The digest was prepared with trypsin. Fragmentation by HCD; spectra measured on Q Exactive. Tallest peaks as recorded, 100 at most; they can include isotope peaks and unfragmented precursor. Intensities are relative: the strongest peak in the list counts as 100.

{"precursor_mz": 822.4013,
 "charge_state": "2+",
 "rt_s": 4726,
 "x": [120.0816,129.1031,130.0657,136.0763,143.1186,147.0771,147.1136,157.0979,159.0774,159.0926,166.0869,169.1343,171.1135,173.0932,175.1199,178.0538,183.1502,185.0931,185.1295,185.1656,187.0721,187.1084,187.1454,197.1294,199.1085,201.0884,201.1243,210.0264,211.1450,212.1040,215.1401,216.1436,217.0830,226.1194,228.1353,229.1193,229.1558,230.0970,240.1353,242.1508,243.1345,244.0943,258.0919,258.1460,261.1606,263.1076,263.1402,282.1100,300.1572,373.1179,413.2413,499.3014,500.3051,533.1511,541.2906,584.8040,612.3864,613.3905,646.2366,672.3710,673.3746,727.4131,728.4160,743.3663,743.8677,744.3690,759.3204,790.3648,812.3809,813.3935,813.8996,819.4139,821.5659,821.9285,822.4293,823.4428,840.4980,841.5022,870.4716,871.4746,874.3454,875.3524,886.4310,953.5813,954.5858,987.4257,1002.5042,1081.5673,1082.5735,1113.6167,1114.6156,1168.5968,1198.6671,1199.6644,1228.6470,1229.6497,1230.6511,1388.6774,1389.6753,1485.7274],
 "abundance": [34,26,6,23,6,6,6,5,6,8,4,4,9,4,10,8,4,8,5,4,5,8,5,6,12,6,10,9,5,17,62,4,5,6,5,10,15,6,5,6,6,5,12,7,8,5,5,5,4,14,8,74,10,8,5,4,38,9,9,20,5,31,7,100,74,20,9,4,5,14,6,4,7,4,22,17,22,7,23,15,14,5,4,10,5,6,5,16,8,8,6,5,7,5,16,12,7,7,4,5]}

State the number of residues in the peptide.
Residue count: 14.

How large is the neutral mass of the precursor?
Neutral mass = 2 × (m/z − 1.00728) = 1642.788 Da.

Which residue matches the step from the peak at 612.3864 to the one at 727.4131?
The gap equals 115.0267 and corresponds to aspartate (D), which has a residue mass of 115.0269.

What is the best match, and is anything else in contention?
1. GTPC(+57.02)DC(+57.02)LLDIPNLR: confident

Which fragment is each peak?
175.1199 y1+ | 499.3014 y4+ | 612.3864 y5+ | 727.4131 y6+ | 840.4980 y7+ | 953.5813 y8+ | 1113.6167 y9+ | 1228.6470 y10+ | 1388.6774 y11+ | 1485.7274 y12+ | 743.3663 y12++ | 159.0774 b2+ | 228.1353 a3+ | 813.3935 prec-H2O++ | 373.1179 int. PC(+57.02)D | 533.1511 int. PC(+57.02)DC(+57.02) | 646.2366 int. PC(+57.02)DC(+57.02)L | 759.3204 int. PC(+57.02)DC(+57.02)LL | 500.3051 y4+ isotope | 613.3905 y5+ isotope | 728.4160 y6+ isotope | 743.8677 y12++ isotope | 744.3690 y12++ 2nd isotope | 813.8996 prec-H2O++ isotope | 841.5022 y7+ isotope | 954.5858 y8+ isotope | 1114.6156 y9+ isotope | 1229.6497 y10+ isotope | 1230.6511 y10+ 2nd isotope | 1389.6753 y11+ isotope

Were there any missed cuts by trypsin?
None.